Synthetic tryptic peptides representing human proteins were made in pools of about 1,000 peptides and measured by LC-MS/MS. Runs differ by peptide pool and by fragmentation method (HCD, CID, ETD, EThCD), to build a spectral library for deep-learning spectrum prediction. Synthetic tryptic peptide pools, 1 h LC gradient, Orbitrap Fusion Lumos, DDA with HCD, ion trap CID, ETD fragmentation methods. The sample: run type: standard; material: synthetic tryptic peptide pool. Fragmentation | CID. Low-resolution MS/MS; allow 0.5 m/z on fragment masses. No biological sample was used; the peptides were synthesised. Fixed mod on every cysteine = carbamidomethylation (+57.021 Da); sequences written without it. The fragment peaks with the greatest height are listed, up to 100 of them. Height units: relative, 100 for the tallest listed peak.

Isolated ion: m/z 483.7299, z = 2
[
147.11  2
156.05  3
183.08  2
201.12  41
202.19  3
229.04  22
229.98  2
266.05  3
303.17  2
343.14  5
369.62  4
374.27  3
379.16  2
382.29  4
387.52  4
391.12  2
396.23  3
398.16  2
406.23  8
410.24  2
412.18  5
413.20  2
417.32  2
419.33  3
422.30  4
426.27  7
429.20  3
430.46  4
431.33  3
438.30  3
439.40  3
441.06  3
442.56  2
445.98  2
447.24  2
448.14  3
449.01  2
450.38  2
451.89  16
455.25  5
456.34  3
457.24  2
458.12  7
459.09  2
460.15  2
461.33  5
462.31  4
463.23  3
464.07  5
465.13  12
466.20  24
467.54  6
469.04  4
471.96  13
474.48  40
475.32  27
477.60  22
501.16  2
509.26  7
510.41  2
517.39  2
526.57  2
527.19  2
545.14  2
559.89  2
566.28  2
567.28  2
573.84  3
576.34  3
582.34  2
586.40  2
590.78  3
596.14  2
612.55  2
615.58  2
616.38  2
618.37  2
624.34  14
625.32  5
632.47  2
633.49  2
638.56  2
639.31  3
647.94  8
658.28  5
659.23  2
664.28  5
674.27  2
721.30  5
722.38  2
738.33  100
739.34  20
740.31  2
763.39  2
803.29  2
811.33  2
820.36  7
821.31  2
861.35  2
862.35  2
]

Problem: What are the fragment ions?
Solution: 147.11 y1 +K | 422.30 y3 +FQ | 509.26 y4 +S | 624.34 y5 +D | 738.33 y6 +N | 229.04 b2 +DI | 343.14 b3 +N | 458.12 b4 +D | 545.14 b5 +S | 820.36 b7 +FQ | 721.30 y6-NH3 | 527.19 b5-H2O | 674.27 b6-H2O | 803.29 b7-NH3 | 201.12 a2 | 474.48 precursor-H2O 2+ | 459.09 b4 isotope | 510.41 y4 isotope | 625.32 y5 isotope | 722.38 y6-NH3 isotope | 739.34 y6 isotope | 821.31 b7 isotope

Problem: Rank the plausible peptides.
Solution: DINDSFQK
Confidence in the match: very high

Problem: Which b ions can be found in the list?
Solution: b2, b3, b4, b5 and b7.

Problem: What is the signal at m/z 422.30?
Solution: m/z 422.30 is y3: the last 3 residues (FQK), charge 1+.

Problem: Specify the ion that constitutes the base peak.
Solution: The peak at m/z 738.33 is y6: the last 6 residues (NDSFQK), charge 1+.

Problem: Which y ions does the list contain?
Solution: y1, y3, y4, y5 and y6.